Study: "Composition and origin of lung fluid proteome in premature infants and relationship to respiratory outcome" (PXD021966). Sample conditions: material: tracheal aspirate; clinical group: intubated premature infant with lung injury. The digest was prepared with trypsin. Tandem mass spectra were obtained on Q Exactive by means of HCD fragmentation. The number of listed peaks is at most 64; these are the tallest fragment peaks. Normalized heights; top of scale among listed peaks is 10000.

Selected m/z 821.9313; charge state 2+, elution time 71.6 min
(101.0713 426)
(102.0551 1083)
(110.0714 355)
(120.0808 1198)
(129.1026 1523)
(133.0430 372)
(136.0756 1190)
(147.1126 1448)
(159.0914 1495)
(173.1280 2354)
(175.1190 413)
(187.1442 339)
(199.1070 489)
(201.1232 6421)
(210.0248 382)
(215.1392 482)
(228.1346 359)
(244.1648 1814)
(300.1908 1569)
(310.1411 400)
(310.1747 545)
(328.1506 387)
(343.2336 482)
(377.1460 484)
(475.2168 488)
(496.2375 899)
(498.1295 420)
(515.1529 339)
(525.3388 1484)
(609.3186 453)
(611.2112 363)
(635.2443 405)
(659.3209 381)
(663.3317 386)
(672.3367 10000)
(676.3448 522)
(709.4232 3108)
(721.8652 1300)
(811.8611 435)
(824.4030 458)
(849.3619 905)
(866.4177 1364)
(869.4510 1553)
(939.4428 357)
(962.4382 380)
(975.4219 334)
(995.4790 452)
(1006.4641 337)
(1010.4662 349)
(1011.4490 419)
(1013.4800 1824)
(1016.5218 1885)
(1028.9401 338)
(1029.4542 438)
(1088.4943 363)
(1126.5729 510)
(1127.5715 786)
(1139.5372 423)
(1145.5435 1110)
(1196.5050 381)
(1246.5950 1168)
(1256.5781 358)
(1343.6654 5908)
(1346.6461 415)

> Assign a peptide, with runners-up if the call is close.
SLVPTEFC[Carbamidomethyl]PSPPALK (99%)

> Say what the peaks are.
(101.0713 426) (none)
(102.0551 1083) (immonium E)
(110.0714 355) (none)
(120.0808 1198) (immonium F)
(129.1026 1523) (y1-H2O)
(133.0430 372) (immonium C(cam))
(136.0756 1190) (none)
(147.1126 1448) (y1)
(159.0914 1495) (none)
(173.1280 2354) (a2)
(175.1190 413) (none)
(187.1442 339) (none)
(199.1070 489) (internal PT)
(201.1232 6421) (b2)
(210.0248 382) (none)
(215.1392 482) (none)
(228.1346 359) (none)
(244.1648 1814) (none)
(300.1908 1569) (b3)
(310.1411 400) (internal PTE-H2O)
(310.1747 545) (none)
(328.1506 387) (internal PTE)
(343.2336 482) (none)
(377.1460 484) (none)
(475.2168 488) (internal PTEF)
(496.2375 899) (none)
(498.1295 420) (none)
(515.1529 339) (none)
(525.3388 1484) (y5)
(609.3186 453) (b6-H2O)
(611.2112 363) (none)
(635.2443 405) (internal PTEFC[Carbamidomethyl])
(659.3209 381) (none)
(663.3317 386) (y12-H2O 2+)
(672.3367 10000) (y12 2+)
(676.3448 522) (none)
(709.4232 3108) (y7)
(721.8652 1300) (y13 2+)
(811.8611 435) (none)
(824.4030 458) (none)
(849.3619 905) (none)
(866.4177 1364) (none)
(869.4510 1553) (y8)
(939.4428 357) (none)
(962.4382 380) (none)
(975.4219 334) (none)
(995.4790 452) (none)
(1006.4641 337) (none)
(1010.4662 349) (none)
(1011.4490 419) (none)
(1013.4800 1824) (b9-H2O)
(1016.5218 1885) (y9)
(1028.9401 338) (none)
(1029.4542 438) (none)
(1088.4943 363) (none)
(1126.5729 510) (none)
(1127.5715 786) (none)
(1139.5372 423) (none)
(1145.5435 1110) (none)
(1196.5050 381) (none)
(1246.5950 1168) (none)
(1256.5781 358) (none)
(1343.6654 5908) (y12)
(1346.6461 415) (none)